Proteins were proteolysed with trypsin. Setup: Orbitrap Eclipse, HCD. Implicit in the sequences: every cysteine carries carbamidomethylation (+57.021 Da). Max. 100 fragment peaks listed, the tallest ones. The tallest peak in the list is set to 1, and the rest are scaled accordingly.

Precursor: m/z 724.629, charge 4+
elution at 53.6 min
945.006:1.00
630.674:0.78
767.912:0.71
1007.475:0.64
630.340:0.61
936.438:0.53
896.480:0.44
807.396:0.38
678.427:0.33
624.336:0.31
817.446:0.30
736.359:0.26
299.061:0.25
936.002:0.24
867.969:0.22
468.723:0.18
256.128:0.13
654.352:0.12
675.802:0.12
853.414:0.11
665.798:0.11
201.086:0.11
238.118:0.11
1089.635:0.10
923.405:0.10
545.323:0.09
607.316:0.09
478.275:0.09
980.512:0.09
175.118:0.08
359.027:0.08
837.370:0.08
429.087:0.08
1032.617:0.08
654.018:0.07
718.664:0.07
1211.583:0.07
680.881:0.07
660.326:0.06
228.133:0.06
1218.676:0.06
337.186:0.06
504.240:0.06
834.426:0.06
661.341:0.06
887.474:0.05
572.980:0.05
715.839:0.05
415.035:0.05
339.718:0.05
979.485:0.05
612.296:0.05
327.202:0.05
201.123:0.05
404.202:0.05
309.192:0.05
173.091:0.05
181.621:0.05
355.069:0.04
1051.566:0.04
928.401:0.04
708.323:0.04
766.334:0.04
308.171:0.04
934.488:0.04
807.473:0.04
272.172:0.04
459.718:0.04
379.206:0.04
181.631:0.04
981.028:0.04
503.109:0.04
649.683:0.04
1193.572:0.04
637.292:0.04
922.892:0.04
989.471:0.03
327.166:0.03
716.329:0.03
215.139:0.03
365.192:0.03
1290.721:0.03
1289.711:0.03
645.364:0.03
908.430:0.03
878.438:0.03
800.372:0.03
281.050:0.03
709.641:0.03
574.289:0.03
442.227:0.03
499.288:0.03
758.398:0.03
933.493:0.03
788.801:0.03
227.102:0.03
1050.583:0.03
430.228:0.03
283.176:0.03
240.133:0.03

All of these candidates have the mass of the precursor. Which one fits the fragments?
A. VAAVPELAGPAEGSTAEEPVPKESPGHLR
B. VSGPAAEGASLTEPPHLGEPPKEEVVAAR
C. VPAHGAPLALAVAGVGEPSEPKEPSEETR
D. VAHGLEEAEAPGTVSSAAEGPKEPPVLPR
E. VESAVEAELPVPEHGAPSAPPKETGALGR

D, peptide VAHGLEEAEAPGTVSSAAEGPKEPPVLPR.

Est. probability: 0.99
Peak annotations: int. EA-CO 173.09 | y_1 175.12 | int. EA 201.09 | int. TV 201.12 | int. EP 227.10 | int. PGT-H2O 238.12 | int. PGT 256.13 | y_2 272.17 | int. GPK 283.18 | b_3 308.17 | int. APGT 327.17 | y_6(2+) 339.72 | b_4 365.19 | int. AHGL 379.21 | b_8(2+) 404.20 | int. PGTVS 442.23 | b_9-H2O(2+) 459.72 | b_9(2+) 468.72 | b_5 478.28 | b_10(2+) 504.24 | y_10(2+) 545.32 | b_6 607.32 | y_19(3+) 630.34 | y_19(3+) iso1 630.67 | y_12(2+) 645.36 | y_20(3+) 654.02 | y_20(3+) iso1 654.35 | y_6 678.43 | y_13(2+) 680.88 | b_15-H2O(2+) 715.84 | b_7 736.36 | y_15(2+) 767.91 | b_8 807.40 | y_7 807.47 | y_16(2+) 817.45 | y_17(2+) 867.97 | y_18-H2O(2+) 887.47 | y_18(2+) 896.48 | y_19-H2O(2+) 936.00 | b_9 936.44 | y_19(2+) 945.01 | a_10 979.49 | b_10-H2O 989.47 | b_10 1007.48 | y_9 1032.62 | y_10 1089.64 | y_11 1218.68 | y_12 1289.71 | y_12 iso1 1290.72